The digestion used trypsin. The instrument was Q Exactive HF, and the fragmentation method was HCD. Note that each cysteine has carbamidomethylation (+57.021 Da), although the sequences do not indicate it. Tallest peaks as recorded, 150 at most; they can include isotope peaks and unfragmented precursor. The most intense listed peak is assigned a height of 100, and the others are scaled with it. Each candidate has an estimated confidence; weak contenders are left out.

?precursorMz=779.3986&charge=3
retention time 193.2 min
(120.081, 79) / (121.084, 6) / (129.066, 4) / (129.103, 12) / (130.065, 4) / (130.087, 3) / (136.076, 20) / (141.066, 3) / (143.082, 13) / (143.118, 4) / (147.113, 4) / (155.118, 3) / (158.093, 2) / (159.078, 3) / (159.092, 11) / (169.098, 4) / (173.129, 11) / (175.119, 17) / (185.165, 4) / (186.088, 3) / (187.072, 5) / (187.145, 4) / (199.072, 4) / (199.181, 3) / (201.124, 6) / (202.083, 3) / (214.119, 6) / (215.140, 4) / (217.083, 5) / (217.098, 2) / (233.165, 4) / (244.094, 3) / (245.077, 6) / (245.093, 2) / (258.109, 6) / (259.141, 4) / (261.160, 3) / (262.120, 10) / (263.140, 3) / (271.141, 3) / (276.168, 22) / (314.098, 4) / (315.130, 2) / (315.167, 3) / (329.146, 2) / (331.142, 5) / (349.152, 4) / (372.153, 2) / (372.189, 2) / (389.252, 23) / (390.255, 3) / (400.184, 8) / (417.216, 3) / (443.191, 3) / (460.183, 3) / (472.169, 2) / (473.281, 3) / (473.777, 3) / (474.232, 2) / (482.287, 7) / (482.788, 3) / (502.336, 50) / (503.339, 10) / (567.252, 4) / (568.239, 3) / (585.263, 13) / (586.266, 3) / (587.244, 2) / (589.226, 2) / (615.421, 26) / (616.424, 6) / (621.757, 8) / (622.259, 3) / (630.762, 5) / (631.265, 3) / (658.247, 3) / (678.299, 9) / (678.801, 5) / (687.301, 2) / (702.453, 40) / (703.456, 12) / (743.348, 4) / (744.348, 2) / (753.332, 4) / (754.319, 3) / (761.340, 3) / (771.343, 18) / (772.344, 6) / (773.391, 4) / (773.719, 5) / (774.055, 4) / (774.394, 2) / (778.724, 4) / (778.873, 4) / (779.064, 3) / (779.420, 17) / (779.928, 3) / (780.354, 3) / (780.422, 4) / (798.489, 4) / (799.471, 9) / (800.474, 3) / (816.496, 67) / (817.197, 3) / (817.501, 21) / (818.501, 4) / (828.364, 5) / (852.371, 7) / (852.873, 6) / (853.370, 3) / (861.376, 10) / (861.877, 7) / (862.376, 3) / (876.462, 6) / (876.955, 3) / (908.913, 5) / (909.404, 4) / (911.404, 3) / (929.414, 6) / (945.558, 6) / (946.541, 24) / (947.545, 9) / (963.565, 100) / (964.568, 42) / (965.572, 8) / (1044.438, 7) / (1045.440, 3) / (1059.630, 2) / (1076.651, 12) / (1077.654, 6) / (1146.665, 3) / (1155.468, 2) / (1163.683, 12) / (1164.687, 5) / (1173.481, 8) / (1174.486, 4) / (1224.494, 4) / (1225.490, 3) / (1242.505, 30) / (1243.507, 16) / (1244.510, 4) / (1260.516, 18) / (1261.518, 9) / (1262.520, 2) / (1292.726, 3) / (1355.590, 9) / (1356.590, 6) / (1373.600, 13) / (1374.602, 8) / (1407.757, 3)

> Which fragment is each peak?
  175.119 y1
  276.168 y2
  389.252 y3
  502.336 y4
  615.421 y5
  702.453 y6
  816.496 y7
  963.565 y8
  482.287 y8(2+)
  1076.651 y9
  1163.683 y10
  1292.726 y11
  1407.757 y12
  876.462 y15(2+)
  143.082 b2
  214.119 b3
  271.141 b4
  400.184 b5
  585.263 b7
  771.343 b8
  828.364 b9
  929.414 b10
  1044.438 b11
  1173.481 b12
  1260.516 b13
  1373.600 b14
  158.093 y1-17
  259.141 y2-17
  798.489 y7-18
  799.471 y7-17
  945.558 y8-18
  946.541 y8-17
  473.281 y8-18(2+)
  1059.630 y9-17
  1146.665 y10-17
  567.252 b7-18
  568.239 b7-17
  753.332 b8-18
  754.319 b8-17
  911.404 b10-18
  1155.468 b12-18
  1242.505 b13-18
  1355.590 b14-18
  372.189 a5
  743.348 a8
  773.391 precursor-18(3+)
  129.066 int. AG
  141.066 int. GT-18
  159.078 int. GT
  173.129 int. SI-28
  186.088 int. GQ
  187.072 int. GE
  187.145 int. IT-28
  199.072 int. TD-18
  201.124 int. SI
  202.083 int. NS
  215.140 int. IT
  217.083 int. TD
  233.165 int. IF-28
  244.094 int. GEG
  245.077 int. DE
  258.109 int. AGE
  261.160 int. IF
  262.120 int. FN
  315.130 int. EGQ
  315.167 int. NSI
  329.146 int. AAGE
  331.142 int. FNS-18
  349.152 int. FNS
  372.153 int. GEGQ
  460.183 int. WGTD
  120.081 immonium F
  159.092 immonium W
  121.084 immonium F M+1
  390.255 y3 M+1
  482.788 y8(2+) M+1
  503.339 y4 M+1
  586.266 b7 M+1
  616.424 y5 M+1
  703.456 y6 M+1
  744.348 a8 M+1
  772.344 b8 M+1
  773.719 precursor-18(3+) M+1
  774.055 precursor-18(3+) M+2
  774.394 precursor-18(3+) M+3
  800.474 y7-17 M+1
  817.501 y7 M+1
  818.501 y7 M+2
  947.545 y8-17 M+1
  964.568 y8 M+1
  965.572 y8 M+2
  1045.440 b11 M+1
  1077.654 y9 M+1
  1164.687 y10 M+1
  1174.486 b12 M+1
  1243.507 b13-18 M+1
  1244.510 b13-18 M+2
  1261.518 b13 M+1
  1262.520 b13 M+2
  1356.590 b14-18 M+1
  1374.602 b14 M+1

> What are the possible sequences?
AAAGEGQWGTDESIFNSILITR
ID confidence: firm
Next best: -